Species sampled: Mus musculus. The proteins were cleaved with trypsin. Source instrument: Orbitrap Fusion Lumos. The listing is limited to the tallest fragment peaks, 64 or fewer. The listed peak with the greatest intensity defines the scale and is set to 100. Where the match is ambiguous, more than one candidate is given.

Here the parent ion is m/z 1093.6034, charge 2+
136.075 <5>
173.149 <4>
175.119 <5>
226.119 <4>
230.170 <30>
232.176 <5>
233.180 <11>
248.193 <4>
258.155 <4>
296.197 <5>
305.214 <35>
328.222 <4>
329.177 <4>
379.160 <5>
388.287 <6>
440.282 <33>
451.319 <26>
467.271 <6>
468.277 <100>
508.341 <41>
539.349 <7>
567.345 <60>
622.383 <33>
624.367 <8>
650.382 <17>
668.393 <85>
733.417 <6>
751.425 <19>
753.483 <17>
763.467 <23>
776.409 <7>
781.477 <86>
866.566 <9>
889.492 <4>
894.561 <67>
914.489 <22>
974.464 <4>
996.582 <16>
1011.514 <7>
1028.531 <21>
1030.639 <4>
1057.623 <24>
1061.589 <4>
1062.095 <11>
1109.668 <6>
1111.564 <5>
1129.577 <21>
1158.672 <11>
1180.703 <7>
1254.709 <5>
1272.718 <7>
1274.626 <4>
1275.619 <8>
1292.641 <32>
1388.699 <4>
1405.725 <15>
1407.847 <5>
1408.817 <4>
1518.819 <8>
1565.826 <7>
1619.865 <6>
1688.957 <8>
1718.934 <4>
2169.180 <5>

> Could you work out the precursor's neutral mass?
The neutral mass is 2185.192 Da, from (m/z − 1.00728) × 2.

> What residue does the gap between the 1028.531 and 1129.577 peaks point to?
Gap: 101.046 | Match: threonine (T) | Residue mass: 101.048

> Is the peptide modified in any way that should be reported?
Yes, record a TMTpro tag on the N-terminus and a TMTpro tag on K13.

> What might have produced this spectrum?
* [TMTpro]-YVTLIYTNYENGK[TMTpro]	0.99

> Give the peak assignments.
[(136.08, "imm Y"), (305.21, "intact tag"), (328.22, "int TLI"), (379.16, "int YTN"), (440.28, "a1"), (451.32, "y1"), (468.28, "b1"), (508.34, "y2"), (539.35, "a2"), (567.35, "b2"), (622.38, "y3"), (650.38, "b3-H2O"), (668.39, "b3"), (733.42, "y4-H2O"), (751.43, "y4"), (753.48, "a4"), (763.47, "b4-H2O"), (781.48, "b4"), (866.57, "a5"), (894.56, "b5"), (914.49, "y5"), (1011.51, "y6-NH3"), (1028.53, "y6"), (1057.62, "b6"), (1111.56, "y7-H2O"), (1129.58, "y7"), (1158.67, "b7"), (1254.71, "b8-H2O"), (1272.72, "b8"), (1274.63, "y8-H2O"), (1275.62, "y8-NH3"), (1292.64, "y8"), (1388.70, "y9-NH3"), (1405.73, "y9"), (1518.82, "y10"), (1619.87, "y11"), (1718.93, "y12")]

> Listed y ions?
y1, y2, y3, y4, y5, y6, y7, y8, y9, y10, y11 and y12.

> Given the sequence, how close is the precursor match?
The calculated m/z is 1093.6031, so the error is +0.3 ppm.